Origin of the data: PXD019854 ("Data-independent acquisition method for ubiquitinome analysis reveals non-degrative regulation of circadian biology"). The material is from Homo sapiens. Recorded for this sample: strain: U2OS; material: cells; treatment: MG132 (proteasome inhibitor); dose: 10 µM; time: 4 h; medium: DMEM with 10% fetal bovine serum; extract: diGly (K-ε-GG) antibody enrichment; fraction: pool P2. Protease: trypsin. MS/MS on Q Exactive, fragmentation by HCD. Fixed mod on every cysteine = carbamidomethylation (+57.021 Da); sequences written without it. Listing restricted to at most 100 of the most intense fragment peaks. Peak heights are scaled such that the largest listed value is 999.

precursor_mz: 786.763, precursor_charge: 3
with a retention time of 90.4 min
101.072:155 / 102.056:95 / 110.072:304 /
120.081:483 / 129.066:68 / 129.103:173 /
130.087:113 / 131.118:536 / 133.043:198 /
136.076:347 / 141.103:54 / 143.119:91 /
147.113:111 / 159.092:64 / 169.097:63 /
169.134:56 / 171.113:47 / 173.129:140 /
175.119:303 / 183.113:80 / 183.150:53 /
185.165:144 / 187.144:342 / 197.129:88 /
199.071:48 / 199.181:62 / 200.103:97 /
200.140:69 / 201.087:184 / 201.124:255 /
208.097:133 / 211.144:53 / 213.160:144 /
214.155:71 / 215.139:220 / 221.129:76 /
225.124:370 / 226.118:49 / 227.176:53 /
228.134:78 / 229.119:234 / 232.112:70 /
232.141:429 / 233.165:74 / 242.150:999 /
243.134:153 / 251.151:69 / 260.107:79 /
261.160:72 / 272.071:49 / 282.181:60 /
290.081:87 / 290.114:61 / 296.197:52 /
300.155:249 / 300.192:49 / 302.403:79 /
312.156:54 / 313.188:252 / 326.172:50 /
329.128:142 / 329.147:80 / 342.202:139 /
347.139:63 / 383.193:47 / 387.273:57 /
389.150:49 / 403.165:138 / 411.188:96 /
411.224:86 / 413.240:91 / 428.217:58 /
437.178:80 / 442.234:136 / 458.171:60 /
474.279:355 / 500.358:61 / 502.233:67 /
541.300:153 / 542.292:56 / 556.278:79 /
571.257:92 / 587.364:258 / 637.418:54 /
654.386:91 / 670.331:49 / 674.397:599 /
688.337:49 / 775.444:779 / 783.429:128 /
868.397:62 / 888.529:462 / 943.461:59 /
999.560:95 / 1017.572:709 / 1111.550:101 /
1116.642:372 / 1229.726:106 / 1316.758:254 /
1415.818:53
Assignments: {"imm(Q)": 101.072, "imm(E)": 102.056, "imm(C(cam))": 133.043, "internal SL-CO": 173.129, "y1": 175.119, "internal SL-H2O": 183.113, "internal VL-CO": 185.165, "internal LT-CO": 187.144, "internal LT-H2O": 197.129, "internal QA": 200.103, "internal AE": 201.087, "internal SL": 201.124, "internal VL": 213.160, "a2": 214.155, "internal LT": 215.139, "b2-NH3": 225.124, "internal EV": 229.119, "internal CV-CO": 232.112, "y2": 232.141, "b2": 242.150, "internal LE": 243.134, "internal CV": 260.107, "internal EC-H2O": 272.071, "internal VSL-H2O": 282.181, "internal EC": 290.081, "internal AEV": 300.155, "internal VSL": 300.192, "b3": 313.188, "internal CVS-H2O": 329.128, "internal QAE": 329.147, "internal EVL": 342.202, "internal CVS": 347.139, "internal ECV": 389.150, "internal LEC": 403.165, "internal AEVL": 413.240, "internal QAEV": 428.217, "b4": 442.234, "y3": 474.279, "internal VLEC": 502.233, "b5": 541.300, "y4": 587.364, "b6": 654.386, "y5": 674.397, "y6": 775.444, "b7": 783.429, "y7": 888.529, "b8": 943.461, "y8-H2O": 999.560, "y8": 1017.572, "b10-H2O": 1111.550, "y9": 1116.642, "y10": 1229.726, "y11": 1316.758, "y12": 1415.818}
Candidates: {"LQAEVLECVSLVELTSLK(gg)GR": "99%"}
Mods: a diglycine remnant of ubiquitin on K18
Formula: C101H176N28O34S
Calculated monoisotopic mass: 2357.2624 Da
Explained intensity: 71%
Cleavages seen: 18 of 19
Neutral mass: 2357.267 Da